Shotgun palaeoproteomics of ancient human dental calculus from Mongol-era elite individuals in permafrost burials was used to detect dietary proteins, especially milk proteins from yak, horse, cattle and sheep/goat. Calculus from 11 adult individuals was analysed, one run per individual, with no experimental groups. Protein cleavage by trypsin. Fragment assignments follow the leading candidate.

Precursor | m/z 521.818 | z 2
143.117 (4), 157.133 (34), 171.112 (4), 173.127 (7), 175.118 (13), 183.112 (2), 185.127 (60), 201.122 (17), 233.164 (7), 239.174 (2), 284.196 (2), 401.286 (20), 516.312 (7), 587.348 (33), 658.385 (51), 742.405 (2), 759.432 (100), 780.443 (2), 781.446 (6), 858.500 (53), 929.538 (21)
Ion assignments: 175.118: y1 +R; 401.286: y3 +LL; 516.312: y4 +D; 587.348: y5 +A; 658.385: y6 +A; 759.432: y7 +T; 858.500: y8 +V; 929.538: y9 +A; 185.127: b2 +LA; 284.196: b3 +V; 742.405: y7-NH3; 157.133: a2; 143.117: AV-CO internal; 171.112: AV internal; 173.127: VT-CO internal; 183.112: VT-H2O internal; 201.122: VT internal
Putative IDs:
* LAVTAADLLR, 99%
Modifications: none
Formula: C46H83N13O14
Calculated mass: 1041.6182 Da
Explained intensity: 96%
Bond coverage: 8 of 9
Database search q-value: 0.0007
Observed mass: 1041.621 Da